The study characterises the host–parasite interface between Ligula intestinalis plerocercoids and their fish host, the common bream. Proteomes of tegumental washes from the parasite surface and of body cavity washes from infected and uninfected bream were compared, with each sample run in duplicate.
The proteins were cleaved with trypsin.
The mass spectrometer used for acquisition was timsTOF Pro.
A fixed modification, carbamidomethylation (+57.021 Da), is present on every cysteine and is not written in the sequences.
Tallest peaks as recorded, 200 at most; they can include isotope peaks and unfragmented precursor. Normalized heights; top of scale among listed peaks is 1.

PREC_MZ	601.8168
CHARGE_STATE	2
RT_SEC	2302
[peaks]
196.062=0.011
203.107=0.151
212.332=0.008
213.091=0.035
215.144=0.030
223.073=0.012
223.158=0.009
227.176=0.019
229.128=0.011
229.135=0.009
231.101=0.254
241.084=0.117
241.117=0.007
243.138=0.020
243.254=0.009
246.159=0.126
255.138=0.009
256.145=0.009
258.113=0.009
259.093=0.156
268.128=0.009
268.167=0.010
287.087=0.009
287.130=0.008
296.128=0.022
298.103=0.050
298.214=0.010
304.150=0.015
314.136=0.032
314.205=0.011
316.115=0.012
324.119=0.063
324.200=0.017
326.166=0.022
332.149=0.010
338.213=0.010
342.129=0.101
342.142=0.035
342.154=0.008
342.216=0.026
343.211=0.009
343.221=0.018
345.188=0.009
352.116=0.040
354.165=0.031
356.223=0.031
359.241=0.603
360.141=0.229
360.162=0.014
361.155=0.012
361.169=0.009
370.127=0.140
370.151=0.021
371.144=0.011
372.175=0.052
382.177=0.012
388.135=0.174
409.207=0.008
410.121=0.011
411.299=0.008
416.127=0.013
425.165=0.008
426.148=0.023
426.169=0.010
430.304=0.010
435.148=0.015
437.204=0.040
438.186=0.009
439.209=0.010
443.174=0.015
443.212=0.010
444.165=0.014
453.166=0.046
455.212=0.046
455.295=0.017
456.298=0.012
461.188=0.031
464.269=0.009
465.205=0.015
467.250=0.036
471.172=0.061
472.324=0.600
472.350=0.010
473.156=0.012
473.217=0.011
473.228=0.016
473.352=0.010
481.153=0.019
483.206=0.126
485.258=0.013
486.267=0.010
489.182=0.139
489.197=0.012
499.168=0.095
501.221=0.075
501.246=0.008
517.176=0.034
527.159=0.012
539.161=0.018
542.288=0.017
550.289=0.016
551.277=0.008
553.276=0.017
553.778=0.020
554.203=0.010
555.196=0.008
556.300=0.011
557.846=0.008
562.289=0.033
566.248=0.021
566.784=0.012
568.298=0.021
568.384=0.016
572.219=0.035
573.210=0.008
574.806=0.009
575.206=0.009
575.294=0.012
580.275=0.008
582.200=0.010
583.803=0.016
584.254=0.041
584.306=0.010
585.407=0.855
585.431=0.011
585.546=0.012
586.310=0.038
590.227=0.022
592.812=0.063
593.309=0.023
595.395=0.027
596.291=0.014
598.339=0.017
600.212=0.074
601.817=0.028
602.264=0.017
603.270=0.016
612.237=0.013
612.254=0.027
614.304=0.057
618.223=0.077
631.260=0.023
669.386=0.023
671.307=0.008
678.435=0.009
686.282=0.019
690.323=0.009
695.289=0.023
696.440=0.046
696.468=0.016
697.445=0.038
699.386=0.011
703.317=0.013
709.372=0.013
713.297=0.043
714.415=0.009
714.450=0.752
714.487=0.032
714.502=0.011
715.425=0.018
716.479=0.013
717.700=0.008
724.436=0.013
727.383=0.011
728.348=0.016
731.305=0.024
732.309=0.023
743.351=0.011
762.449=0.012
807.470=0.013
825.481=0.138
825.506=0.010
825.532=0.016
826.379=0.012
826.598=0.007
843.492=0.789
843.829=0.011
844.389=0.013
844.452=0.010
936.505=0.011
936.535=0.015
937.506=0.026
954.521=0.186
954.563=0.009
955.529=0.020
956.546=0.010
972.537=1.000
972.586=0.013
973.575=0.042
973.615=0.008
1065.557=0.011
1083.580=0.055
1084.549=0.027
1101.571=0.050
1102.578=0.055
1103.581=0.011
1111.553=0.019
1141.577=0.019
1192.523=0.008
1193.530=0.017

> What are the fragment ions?
  246.159 y2
  359.241 y3
  472.324 y4
  585.407 y5
  714.450 y6
  843.492 y7
  972.537 y8
  1101.571 y9
  231.101 b2
  360.141 b3
  489.182 b4
  618.223 b5
  731.305 b6
  844.389 b7
  229.128 y2-17
  342.216 y3-17
  455.295 y4-17
  568.384 y5-17
  696.440 y6-18
  825.481 y7-18
  954.521 y8-18
  1083.580 y9-18
  1084.549 y9-17
  542.288 y9-18(2+)
  213.091 b2-18
  342.129 b3-18
  471.172 b4-18
  600.212 b5-18
  713.297 b6-18
  826.379 b7-18
  203.107 a2
  332.149 a3
  461.188 a4
  590.227 a5
  703.317 a6
  592.812 parent-18(2+)
  601.817 parent(2+)
  227.176 internal LI
  259.093 internal EE
  298.214 internal ILA
  354.165 internal EEL-18
  370.127 internal EEE-18
  372.175 internal EEL
  388.135 internal EEE
  411.299 internal LILA
  485.258 internal EELI
  501.221 internal EEEL
  517.176 internal EEEE
  593.309 parent-18(2+) M+1
  697.445 y6-18 M+1
  732.309 b6 M+1
  955.529 y8-18 M+1
  1102.578 y9 M+1
  1103.581 y9 M+2

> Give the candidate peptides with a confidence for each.
TEEEELILAR (prob. 0.99)

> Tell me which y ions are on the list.
y2, y3, y4, y5, y6, y7, y8 and y9.

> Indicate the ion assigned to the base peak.
Peak m/z 972.537 -> y8: the last 8 residues (EEELILAR), charge 1+.

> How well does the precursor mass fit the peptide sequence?
Calc. m/z 601.8168, error 0.0 ppm.